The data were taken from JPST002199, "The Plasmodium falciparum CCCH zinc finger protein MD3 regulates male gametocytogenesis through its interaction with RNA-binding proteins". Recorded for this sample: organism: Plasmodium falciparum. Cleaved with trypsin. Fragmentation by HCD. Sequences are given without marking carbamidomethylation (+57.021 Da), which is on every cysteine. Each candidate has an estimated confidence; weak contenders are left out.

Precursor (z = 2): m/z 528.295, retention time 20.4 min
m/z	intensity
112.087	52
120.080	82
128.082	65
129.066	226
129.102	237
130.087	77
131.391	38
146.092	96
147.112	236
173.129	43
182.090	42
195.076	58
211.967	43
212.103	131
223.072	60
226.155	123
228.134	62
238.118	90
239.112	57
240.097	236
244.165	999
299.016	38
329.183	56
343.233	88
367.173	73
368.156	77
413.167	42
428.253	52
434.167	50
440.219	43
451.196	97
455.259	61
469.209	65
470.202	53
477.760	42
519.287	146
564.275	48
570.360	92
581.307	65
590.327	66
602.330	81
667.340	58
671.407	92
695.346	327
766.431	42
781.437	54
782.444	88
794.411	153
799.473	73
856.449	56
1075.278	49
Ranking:
1. QQQTLNVPK (99%)
Formula: C45H78N14O15; Theoretical neutral mass: 1054.5771 Da; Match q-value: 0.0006; Residues the ladder does not order: L5-N6
Fragment ions:
112.087	52	?
120.080	82	?
128.082	65	?
129.066	226	?
129.102	237	y1-H2O
130.087	77	y1-NH3
131.391	38	?
146.092	96	?
147.112	236	y1
173.129	43	?
182.090	42	?
195.076	58	?
211.967	43	?
212.103	131	?
223.072	60	?
226.155	123	y2-H2O
228.134	62	internal-LN
238.118	90	?
239.112	57	b2-H2O
240.097	236	b2-NH3
244.165	999	y2
299.016	38	?
329.183	56	internal-TLN
343.233	88	y3
367.173	73	b3-H2O
368.156	77	b3-NH3
413.167	42	?
428.253	52	?
434.167	50	?
440.219	43	?
451.196	97	?
455.259	61	y8-H2O++
469.209	65	?
470.202	53	?
477.760	42	?
519.287	146	precursor-H2O++
564.275	48	?
570.360	92	y5
581.307	65	b5-H2O
590.327	66	?
602.330	81	?
667.340	58	?
671.407	92	y6
695.346	327	b6-H2O
766.431	42	?
781.437	54	?
782.444	88	y7-NH3
794.411	153	b7-H2O
799.473	73	y7
856.449	56	?
1075.278	49	?